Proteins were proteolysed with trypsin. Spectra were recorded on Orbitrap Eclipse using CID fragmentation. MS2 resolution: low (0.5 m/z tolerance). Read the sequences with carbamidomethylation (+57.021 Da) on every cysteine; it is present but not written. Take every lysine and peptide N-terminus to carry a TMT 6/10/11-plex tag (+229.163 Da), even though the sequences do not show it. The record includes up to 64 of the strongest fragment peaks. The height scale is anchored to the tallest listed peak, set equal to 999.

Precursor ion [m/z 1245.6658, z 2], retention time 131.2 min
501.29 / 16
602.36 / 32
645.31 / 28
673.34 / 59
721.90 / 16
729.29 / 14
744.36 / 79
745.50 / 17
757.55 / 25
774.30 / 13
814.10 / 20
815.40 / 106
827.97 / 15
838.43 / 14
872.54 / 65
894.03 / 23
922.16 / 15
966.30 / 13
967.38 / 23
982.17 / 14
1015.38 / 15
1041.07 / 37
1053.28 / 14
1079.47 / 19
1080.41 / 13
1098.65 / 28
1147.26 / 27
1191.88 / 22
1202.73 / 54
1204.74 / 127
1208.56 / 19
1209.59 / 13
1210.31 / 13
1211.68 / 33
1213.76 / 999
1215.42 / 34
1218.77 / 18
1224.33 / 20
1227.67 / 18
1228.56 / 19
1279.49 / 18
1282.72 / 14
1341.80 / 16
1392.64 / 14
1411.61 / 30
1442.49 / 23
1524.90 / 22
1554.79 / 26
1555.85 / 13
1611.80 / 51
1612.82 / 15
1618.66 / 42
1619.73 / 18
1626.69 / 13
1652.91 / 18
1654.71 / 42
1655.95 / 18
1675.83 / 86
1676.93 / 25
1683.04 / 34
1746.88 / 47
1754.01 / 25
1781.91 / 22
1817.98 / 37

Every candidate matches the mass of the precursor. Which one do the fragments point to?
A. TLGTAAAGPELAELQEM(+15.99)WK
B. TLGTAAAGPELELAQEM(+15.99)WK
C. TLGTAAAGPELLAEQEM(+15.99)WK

TLGTAAAGPELAELQEM(+15.99)WK (A).

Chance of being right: 0.99
Peaks accounted for: 602.36 -> b4; 645.31 -> a5; 673.34 -> b5; 744.36 -> b6; 745.50 -> b6 isotope; 815.40 -> b7; 872.54 -> b8; 1098.65 -> b10; 1211.68 -> b11; 1411.61 -> b13; 1524.90 -> b14; 1618.66 -> y11; 1619.73 -> y11 isotope; 1675.83 -> y12; 1676.93 -> y12 isotope; 1746.88 -> y13; 1754.01 -> a16; 1781.91 -> b16; 1817.98 -> y14